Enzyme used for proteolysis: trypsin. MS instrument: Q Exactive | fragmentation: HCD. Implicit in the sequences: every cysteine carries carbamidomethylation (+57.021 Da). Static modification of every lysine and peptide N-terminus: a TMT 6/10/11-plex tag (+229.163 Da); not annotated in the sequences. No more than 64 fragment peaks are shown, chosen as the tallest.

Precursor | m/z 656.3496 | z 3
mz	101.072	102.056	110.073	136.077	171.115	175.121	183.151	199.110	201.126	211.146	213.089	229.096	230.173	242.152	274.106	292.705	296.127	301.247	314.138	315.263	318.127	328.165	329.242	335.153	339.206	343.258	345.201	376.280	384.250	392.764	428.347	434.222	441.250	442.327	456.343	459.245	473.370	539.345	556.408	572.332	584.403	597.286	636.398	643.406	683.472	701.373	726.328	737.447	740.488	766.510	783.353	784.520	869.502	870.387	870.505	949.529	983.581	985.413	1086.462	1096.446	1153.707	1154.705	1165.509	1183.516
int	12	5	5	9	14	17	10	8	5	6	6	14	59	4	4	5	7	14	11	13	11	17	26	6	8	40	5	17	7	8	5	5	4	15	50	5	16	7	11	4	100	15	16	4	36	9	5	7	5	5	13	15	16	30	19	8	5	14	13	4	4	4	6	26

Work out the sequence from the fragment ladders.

The neutral mass of the precursor (m/z 656.3496, 3+) is 1966.027 Da.

y series (read from the C-terminus; start 19.018, water plus a proton):
y1 175.121: +156.103 = R
y2 335.153: +160.032 = C(+57.02)
y3 434.222: +99.069 = V
y4 597.286: +163.064 = Y
y5 726.328: +129.042 = E
y6 783.353: +57.025 = G
y7 870.387: +87.034 = S
y8 985.413: +115.026 = D
y9 1086.462: +101.049 = T
y10 1183.516: +97.054 = P
From the last y ion to the intact peptide (MH+): 783.52 = a gap, not read here

b ladder (N-terminus first), start = proton (1.007):
b1 343.258: +342.251 = L/I with the terminal +229.16
b2 456.343: +113.085 = L/I
b3 584.403: +128.060 = Q
b4 683.472: +99.069 = V
b5 784.520: +101.048 = T

Matched peptide: LLQVTPTDSGEYVCR. Calculated mass: 1966.003 Da. Caveat: nothing in these steps tells L from I.

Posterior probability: 0.99
Ions assigned: 101.072 [Q immonium], 102.056 [E immonium], 136.077 [Y immonium], 171.115 [int. TP-CO], 175.121 [y1], 199.110 [int. TP], 201.126 [int. VT], 230.173 [tag ion], 242.152 [int. LQ], 274.106 [int. SGE], 296.127 [int. PTD-H2O], 314.138 [int. PTD], 315.263 [a1], 318.127 [y2-NH3], 335.153 [y2], 343.258 [b1], 428.347 [a2], 434.222 [y3], 456.343 [b2], 556.408 [a3], 584.403 [b3], 597.286 [y4], 683.472 [b4], 726.328 [y5], 766.510 [b5-H2O], 783.353 [y6], 784.520 [b5], 870.387 [y7], 985.413 [y8], 1086.462 [y9], 1165.509 [y10-H2O], 1183.516 [y10]